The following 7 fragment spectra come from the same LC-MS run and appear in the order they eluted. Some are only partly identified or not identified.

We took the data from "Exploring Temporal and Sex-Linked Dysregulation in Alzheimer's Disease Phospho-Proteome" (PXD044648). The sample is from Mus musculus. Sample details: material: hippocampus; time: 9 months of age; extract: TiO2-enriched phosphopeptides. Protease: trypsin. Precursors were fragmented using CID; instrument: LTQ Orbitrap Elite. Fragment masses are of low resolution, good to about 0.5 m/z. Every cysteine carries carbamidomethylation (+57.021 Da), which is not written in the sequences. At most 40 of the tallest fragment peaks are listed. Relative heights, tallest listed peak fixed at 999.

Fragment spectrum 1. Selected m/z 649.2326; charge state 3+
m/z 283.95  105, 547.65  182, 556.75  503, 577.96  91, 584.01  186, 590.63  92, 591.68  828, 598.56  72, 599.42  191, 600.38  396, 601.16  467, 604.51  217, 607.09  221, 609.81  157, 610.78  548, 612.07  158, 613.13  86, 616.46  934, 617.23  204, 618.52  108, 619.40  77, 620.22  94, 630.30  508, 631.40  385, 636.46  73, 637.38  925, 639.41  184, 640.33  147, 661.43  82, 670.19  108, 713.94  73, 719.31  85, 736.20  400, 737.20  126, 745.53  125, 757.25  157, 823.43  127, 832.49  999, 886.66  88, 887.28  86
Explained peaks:
616.46 precursor-H3PO4^3
556.75 b10-H3PO4^2
736.20 y6
607.09 y5
757.25 y12^2
737.20 y6 M+1
670.19 b11^2
661.43 b11-H2O^2
Candidate: ESSES[Phospho]TNTT[Phospho]IEDEDTK (0.15); alternatively ESSES[Phospho]TNT[Phospho]TIEDEDTK (0.15); alternatively ESSEST[Phospho]NTT[Phospho]IEDEDTK (0.10); alternatively ESSEST[Phospho]NT[Phospho]TIEDEDTK (0.10)
Neutral mass: 1944.676 Da

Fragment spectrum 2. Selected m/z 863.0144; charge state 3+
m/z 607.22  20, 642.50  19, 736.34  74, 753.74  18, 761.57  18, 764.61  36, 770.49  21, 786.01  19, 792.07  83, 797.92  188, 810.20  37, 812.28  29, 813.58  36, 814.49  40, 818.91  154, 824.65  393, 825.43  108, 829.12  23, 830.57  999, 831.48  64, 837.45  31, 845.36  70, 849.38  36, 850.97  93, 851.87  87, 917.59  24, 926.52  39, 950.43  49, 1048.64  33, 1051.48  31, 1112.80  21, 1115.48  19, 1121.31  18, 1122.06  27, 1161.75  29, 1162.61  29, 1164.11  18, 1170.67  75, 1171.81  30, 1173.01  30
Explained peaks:
830.57 precursor-H3PO4^3
1170.67 b20^2
736.34 y6
950.43 y8
926.52 b16^2
849.38 y7
1048.64 b18^2
1051.48 y9
770.49 b14-H3PO4^2
607.22 y5
Candidate: KNDGVKES[Phospho]SES[Phospho]TNTTIEDEDTK (0.25); alternatively KNDGVKES[Phospho]S[Phospho]ESTNTTIEDEDTK (0.25); alternatively KNDGVKESS[Phospho]ES[Phospho]TNTTIEDEDTK (0.15); alternatively KNDGVKES[Phospho]SEST[Phospho]NTTIEDEDTK (0.10)
Neutral mass: 2586.021 Da

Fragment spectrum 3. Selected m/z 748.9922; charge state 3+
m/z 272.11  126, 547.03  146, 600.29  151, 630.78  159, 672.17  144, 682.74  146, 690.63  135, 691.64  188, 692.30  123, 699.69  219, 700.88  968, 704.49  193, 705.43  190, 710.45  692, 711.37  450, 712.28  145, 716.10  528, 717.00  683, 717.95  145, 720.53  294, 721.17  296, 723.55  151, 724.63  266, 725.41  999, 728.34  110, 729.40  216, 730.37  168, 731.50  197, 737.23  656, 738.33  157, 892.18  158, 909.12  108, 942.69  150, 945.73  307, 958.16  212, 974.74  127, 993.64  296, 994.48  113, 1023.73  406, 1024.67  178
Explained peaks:
725.41 y6
716.10 precursor-H3PO4^3
942.69 b17^2
Candidate: IPDS[Phospho]THAQLESSSSSFESQK (0.15); alternatively IPDSTHAQLESS[Phospho]SSSFESQK (0.15); alternatively IPDSTHAQLES[Phospho]SSSSFESQK (0.15); alternatively IPDSTHAQLESSSS[Phospho]SFESQK (0.10)
Neutral mass: 2243.955 Da

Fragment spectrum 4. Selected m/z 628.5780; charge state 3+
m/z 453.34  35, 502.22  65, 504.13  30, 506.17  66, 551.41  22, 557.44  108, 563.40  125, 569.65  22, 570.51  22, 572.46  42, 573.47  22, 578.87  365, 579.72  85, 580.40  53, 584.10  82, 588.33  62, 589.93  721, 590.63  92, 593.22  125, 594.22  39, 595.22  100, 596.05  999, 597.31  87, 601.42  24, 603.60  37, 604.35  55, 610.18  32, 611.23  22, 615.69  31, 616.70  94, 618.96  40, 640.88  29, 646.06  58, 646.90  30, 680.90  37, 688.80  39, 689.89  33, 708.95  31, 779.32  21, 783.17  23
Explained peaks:
596.05 precursor-H3PO4^3
593.22 y5
595.22 y16^3
597.31 b12-H3PO4^2
506.17 y4
504.13 b10-H3PO4^2
779.32 y7
Candidate: THS[Phospho]TSSSIGS[Phospho]GESPFSR (0.20); alternatively THSTSSS[Phospho]IGS[Phospho]GESPFSR (0.15); alternatively THSTSS[Phospho]SIGS[Phospho]GESPFSR (0.15); alternatively THSTS[Phospho]SSIGS[Phospho]GESPFSR (0.10)
Neutral mass: 1882.712 Da

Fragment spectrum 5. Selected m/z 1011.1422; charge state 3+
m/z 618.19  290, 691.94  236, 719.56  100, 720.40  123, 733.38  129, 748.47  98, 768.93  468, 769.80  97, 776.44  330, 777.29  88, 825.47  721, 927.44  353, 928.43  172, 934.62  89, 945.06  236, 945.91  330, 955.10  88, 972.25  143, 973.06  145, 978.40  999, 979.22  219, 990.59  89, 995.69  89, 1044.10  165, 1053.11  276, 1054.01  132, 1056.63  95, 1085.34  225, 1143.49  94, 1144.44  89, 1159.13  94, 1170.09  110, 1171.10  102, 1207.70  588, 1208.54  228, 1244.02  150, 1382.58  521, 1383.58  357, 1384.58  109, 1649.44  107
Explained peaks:
978.40 precursor-H3PO4^3
825.47 b14^2
1207.70 b22^2
1382.58 y14
768.93 b13^2
1383.58 y14 M+1
927.44 y9
776.44 b14-H3PO4^2
618.19 y6
1053.11 b19^2
945.06 b17^2
691.94 y14^2
928.43 y9 M+1
1044.10 b19-H2O^2
733.38 b12^2
1649.44 b14
748.47 y15^2
1056.63 y10
1143.49 y11
Candidate: RRGSGS[Phospho]VDET[Phospho]LFALPAASEPVIPSSAEK (0.30); alternatively RRGS[Phospho]GSVDET[Phospho]LFALPAASEPVIPSSAEK (0.30); alternatively RRGS[Phospho]GS[Phospho]VDETLFALPAASEPVIPSSAEK (0.30)
Neutral mass: 3030.405 Da

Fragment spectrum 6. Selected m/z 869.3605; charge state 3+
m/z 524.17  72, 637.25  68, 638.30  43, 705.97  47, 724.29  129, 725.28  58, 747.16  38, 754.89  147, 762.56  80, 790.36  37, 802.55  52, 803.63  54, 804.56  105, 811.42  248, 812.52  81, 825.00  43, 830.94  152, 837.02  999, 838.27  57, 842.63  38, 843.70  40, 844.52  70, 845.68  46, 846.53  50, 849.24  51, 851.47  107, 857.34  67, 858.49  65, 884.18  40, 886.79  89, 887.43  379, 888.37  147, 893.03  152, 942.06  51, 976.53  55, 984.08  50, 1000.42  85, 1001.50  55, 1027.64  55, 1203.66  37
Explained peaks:
837.02 precursor-H3PO4^3
887.43 y7
811.42 b15-H3PO4^2
893.03 b16-H3PO4^2
888.37 y7 M+1
754.89 b14-H3PO4^2
724.29 y6
851.47 b15-H2O^2
886.79 y15^2
1000.42 y8
524.17 y4
637.25 y5
725.28 y6 M+1
1001.50 y8 M+1
803.63 b14^2
1203.66 y20^2
Candidate: AES[Phospho]ADS[Phospho]LGSEDRDLLYSIDAYR (0.85)
Monoisotopic mass: 2605.0622 Da | Neutral mass: 2605.060 Da

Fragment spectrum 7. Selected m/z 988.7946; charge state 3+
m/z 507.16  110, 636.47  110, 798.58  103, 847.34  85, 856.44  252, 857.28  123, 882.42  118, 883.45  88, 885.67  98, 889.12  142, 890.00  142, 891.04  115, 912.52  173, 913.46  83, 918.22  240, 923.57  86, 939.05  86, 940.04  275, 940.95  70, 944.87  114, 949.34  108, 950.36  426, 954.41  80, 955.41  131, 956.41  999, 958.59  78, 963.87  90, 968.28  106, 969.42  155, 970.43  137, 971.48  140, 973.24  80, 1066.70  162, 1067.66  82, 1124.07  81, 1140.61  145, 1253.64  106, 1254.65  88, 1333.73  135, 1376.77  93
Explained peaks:
956.41 precursor-H3PO4^3
856.44 y15^2
918.22 y24^3
1066.70 y19^2
1140.61 b10
882.42 y8
507.16 y5
636.47 y11^2
1253.64 b11
798.58 b15-H3PO4^2
1376.77 y24^2
1254.65 b11 M+1
1124.07 b20-H3PO4^2
Candidate: VLS[Phospho]PLRSPPLLGSES[Phospho]PYEDFLSADSK (0.35); alternatively VLSPLRS[Phospho]PPLLGSES[Phospho]PYEDFLSADSK (0.15); alternatively VLS[Phospho]PLRS[Phospho]PPLLGSESPYEDFLSADSK (0.15); alternatively VLS[Phospho]PLRSPPLLGS[Phospho]ESPYEDFLSADSK (0.15)
Neutral mass: 2963.362 Da